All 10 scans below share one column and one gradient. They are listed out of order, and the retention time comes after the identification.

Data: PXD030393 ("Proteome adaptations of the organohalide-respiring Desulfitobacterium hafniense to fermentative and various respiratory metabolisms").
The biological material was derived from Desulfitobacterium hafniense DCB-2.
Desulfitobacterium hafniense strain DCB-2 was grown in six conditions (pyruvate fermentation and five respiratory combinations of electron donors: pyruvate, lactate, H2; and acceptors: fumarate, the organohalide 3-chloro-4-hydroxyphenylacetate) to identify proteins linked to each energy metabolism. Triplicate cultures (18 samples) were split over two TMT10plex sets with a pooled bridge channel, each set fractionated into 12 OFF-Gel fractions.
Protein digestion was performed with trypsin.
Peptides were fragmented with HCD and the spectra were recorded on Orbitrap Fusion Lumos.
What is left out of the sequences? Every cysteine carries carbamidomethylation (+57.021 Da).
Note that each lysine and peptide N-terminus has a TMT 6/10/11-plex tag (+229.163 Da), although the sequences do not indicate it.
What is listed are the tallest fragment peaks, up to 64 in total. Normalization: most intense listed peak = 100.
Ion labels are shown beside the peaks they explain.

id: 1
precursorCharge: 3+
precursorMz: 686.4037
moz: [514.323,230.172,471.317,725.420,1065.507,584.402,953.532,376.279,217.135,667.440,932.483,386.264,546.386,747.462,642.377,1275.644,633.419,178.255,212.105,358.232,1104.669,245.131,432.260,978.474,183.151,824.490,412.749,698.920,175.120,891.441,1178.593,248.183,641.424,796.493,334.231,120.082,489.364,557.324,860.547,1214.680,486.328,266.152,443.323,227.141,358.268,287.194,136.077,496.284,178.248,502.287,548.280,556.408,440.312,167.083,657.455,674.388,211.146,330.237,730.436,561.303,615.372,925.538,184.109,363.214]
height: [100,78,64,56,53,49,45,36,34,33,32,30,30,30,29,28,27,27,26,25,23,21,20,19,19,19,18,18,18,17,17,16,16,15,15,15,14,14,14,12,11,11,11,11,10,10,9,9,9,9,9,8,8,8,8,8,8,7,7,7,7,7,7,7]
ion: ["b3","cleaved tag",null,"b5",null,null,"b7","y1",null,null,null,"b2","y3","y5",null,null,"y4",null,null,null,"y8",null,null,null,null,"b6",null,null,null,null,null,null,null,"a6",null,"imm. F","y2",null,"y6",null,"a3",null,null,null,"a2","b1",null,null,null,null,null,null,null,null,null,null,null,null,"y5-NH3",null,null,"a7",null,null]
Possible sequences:
1. GVQPNVEPFLNSGLK - firm
Probable second peptide in the scan: GALLTPPLSSGCLEGVTR/3 at m/z 686.39, with y1 at 175.120, b2 at 358.232, y4 at 432.260, b3 at 471.317, y5 at 561.303, b4 at 584.402, y6 at 674.388, y8 at 891.441, y9 at 978.474, y10 at 1065.507, y11 at 1178.593, y12 at 1275.644
tR = 99.1 min

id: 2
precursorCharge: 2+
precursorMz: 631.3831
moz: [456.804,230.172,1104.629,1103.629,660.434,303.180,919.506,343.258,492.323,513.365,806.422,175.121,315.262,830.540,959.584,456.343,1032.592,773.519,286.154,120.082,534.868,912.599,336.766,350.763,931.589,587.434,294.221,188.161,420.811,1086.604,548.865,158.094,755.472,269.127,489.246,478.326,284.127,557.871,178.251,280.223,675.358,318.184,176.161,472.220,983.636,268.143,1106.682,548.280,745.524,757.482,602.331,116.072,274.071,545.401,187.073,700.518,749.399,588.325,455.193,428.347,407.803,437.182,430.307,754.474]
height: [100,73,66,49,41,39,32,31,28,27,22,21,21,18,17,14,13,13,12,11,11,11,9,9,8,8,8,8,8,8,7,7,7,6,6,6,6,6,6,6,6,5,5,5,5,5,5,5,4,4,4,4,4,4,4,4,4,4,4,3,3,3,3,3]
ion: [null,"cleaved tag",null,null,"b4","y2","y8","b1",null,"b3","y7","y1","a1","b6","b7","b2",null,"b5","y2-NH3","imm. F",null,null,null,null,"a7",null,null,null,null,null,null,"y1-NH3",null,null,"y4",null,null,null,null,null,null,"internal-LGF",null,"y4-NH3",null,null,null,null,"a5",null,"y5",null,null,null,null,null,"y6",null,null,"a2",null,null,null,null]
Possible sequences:
1. LLGFIGEQR - firm
tR = 100.3 min

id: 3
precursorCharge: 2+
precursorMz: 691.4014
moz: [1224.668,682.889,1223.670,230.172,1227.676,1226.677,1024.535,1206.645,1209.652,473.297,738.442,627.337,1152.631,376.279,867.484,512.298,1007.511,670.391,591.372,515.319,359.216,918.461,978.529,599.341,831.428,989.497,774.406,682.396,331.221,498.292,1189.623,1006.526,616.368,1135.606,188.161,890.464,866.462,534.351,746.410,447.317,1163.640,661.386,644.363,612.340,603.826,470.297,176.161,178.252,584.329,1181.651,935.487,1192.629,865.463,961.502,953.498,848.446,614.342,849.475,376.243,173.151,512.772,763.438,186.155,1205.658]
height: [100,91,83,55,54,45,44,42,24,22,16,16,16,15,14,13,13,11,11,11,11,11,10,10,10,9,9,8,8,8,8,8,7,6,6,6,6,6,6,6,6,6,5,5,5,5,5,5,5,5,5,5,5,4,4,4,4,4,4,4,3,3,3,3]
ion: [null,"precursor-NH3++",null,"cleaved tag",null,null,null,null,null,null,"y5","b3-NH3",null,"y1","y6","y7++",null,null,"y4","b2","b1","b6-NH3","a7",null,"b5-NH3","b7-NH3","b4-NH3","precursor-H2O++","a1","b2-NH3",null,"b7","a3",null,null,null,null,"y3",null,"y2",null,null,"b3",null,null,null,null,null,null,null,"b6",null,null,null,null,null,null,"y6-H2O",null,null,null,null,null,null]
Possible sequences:
1. EREFGSAK - firm
tR = 52.5 min

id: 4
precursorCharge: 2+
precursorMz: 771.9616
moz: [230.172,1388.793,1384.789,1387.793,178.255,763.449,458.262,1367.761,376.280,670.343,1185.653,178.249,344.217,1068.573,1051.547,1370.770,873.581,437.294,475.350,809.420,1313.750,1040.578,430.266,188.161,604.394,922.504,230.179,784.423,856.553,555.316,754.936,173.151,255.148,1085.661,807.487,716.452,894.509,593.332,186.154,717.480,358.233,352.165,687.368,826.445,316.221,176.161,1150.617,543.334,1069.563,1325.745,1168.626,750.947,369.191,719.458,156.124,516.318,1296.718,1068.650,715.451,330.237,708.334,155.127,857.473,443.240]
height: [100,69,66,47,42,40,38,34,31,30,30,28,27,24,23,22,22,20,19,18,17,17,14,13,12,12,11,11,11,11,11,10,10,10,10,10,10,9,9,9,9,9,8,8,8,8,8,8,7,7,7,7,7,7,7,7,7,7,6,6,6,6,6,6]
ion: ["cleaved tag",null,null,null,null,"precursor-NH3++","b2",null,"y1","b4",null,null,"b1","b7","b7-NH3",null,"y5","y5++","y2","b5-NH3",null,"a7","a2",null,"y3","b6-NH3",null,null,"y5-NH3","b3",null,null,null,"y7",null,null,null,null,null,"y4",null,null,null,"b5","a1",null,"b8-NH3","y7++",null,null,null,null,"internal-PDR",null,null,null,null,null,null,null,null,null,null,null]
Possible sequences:
1. NNPDRLEVK - firm
tR = 58.5 min

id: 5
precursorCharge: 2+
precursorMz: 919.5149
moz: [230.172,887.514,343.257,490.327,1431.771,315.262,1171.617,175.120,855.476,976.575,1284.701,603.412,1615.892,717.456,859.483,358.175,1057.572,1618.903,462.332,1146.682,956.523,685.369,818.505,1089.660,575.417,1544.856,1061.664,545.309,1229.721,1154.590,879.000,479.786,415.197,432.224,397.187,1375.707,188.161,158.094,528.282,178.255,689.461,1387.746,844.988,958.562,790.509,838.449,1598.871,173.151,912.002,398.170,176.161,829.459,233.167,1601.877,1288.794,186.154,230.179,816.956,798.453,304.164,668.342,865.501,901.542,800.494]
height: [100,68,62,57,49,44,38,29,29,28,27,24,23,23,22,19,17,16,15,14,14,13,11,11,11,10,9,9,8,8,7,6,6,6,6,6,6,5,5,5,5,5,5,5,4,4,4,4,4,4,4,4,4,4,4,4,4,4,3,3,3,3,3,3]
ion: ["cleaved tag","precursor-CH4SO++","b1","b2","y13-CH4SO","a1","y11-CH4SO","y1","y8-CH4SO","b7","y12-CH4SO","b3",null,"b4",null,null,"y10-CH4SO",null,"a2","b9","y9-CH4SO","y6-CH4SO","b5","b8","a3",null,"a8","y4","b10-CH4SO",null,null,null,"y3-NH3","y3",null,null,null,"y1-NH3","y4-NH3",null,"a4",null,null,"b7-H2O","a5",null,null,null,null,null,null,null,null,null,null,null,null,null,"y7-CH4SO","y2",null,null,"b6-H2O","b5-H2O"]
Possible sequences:
1. IFINTTGIGM(+15.99)IQER - firm
tR = 98.6 min

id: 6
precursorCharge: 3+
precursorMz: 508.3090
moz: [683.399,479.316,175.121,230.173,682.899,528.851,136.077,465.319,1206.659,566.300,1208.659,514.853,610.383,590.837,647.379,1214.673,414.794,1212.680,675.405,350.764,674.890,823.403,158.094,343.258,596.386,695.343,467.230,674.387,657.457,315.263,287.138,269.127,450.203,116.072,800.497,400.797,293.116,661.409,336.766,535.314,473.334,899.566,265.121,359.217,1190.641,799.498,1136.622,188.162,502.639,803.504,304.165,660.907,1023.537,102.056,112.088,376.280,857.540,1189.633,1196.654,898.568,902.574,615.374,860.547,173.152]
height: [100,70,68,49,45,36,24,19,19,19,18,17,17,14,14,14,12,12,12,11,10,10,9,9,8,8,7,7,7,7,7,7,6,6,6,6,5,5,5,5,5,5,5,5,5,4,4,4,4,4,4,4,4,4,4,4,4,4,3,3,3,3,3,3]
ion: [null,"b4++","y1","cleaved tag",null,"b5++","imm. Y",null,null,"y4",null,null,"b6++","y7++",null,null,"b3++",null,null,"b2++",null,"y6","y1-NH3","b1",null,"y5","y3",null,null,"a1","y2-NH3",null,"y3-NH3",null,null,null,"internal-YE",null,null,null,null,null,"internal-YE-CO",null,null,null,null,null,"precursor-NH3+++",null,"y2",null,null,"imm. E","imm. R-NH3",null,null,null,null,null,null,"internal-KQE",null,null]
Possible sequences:
1. LKQEVYER - firm
tR = 62.7 min

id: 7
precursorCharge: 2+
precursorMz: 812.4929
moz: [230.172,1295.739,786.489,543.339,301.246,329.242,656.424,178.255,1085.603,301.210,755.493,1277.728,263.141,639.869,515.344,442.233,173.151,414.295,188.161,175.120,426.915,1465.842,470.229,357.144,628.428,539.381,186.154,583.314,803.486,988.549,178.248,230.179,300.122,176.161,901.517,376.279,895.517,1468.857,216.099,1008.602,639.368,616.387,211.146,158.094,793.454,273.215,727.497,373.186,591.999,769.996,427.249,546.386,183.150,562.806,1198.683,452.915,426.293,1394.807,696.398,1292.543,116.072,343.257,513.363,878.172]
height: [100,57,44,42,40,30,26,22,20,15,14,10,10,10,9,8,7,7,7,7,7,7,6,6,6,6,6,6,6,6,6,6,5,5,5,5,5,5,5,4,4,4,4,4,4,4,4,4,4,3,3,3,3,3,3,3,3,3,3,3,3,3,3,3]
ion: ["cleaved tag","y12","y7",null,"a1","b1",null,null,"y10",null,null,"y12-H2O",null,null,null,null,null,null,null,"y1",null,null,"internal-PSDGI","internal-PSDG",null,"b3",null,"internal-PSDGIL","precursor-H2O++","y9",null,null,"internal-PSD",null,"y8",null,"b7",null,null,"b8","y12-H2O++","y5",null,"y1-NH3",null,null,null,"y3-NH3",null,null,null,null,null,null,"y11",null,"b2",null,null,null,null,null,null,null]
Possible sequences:
1. VPLPSDGILLSQR - firm
tR = 100.8 min

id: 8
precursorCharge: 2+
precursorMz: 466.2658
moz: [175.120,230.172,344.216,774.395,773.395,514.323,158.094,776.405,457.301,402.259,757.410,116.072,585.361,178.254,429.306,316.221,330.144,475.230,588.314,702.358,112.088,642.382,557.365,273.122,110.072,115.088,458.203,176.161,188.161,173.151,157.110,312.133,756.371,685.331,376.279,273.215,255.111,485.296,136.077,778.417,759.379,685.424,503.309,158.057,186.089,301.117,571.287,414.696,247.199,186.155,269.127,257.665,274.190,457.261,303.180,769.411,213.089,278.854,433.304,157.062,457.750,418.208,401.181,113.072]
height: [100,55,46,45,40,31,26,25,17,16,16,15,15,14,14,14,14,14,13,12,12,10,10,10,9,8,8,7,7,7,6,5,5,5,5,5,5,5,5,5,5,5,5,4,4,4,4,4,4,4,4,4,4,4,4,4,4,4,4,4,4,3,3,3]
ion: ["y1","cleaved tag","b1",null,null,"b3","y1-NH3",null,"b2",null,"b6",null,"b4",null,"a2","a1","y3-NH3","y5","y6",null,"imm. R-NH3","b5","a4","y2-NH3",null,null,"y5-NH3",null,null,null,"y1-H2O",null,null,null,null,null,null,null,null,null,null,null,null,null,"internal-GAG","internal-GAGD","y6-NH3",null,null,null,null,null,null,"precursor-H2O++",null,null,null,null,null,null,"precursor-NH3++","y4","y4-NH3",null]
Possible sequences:
1. NIGAGDR - firm
tR = 45.5 min

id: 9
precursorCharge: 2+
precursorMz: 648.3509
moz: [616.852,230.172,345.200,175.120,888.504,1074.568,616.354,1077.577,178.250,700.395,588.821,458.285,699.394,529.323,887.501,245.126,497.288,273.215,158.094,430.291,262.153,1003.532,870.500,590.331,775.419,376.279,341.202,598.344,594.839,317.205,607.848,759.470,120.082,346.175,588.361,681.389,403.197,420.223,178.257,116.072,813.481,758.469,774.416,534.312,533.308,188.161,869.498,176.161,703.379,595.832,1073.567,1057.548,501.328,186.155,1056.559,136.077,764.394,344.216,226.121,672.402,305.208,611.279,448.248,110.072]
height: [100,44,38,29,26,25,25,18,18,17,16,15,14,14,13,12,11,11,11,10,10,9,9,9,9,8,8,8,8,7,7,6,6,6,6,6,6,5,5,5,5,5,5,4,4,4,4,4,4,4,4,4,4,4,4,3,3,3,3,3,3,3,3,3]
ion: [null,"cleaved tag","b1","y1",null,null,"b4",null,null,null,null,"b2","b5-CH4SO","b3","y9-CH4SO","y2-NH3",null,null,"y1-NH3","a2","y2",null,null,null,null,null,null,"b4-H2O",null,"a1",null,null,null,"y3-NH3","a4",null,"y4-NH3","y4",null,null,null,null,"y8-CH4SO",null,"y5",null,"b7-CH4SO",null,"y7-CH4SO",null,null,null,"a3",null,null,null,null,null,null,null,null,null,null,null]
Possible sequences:
1. DLASM(+15.99)IGTSR - firm
tR = 66.4 min

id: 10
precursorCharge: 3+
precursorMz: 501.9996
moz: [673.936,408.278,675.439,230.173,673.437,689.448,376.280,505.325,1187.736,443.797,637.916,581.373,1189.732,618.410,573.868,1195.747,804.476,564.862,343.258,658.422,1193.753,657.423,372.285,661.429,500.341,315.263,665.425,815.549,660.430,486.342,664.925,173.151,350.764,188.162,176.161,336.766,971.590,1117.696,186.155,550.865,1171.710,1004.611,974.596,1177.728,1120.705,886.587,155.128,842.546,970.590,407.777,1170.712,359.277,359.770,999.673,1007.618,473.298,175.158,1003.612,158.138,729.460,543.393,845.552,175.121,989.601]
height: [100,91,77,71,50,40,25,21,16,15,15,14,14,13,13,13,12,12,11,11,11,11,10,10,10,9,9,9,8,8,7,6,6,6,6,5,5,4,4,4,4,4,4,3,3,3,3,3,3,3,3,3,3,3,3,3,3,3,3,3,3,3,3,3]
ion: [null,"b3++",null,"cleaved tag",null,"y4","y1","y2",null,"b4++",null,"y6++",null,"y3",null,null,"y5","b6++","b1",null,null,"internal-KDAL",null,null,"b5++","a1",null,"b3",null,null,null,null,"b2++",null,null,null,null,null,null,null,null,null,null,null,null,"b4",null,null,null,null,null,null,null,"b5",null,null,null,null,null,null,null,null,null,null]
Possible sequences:
1. LKDALEK - good
2. IKDALEK - speculative
I/L variants: identical fragment masses.
tR = 74.9 min